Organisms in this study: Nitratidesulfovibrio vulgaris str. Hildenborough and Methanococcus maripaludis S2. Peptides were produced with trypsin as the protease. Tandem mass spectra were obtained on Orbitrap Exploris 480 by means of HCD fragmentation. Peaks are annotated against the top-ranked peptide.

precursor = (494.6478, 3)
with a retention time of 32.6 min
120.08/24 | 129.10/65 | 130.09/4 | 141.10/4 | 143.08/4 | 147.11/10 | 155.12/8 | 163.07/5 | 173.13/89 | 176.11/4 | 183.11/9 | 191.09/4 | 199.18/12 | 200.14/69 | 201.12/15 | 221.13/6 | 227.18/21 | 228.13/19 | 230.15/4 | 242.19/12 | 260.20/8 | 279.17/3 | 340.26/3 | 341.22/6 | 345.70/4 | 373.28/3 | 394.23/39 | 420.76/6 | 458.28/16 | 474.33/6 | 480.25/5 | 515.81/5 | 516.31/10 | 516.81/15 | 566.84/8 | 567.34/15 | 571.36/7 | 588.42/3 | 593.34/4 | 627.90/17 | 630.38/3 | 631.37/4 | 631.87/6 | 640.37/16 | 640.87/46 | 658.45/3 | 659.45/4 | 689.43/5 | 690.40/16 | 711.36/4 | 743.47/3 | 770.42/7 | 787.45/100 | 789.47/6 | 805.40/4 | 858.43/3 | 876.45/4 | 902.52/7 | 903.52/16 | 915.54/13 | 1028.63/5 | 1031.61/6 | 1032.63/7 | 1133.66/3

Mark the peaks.
480.25 y4, 593.34 y5 +I, 690.40 y6 +P, 345.70 y6(2+), 787.45 y7 +P, 394.23 y7(2+), 915.54 y8 +K, 458.28 y8(2+), 1028.63 y9 +I, 571.36 y10(2+) +L, 627.90 y11(2+) +I, 228.13 b2 +NI, 341.22 b3 +I, 770.42 y7-NH3, 200.14 a2, 199.18 int. II-CO, 227.18 int. II, 242.19 int. IK, 340.26 int. IIL, 120.08 imm. F

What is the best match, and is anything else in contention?
NIILIKPPITGRF 99%

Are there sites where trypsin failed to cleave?
The number of missed sites is 1: after R12.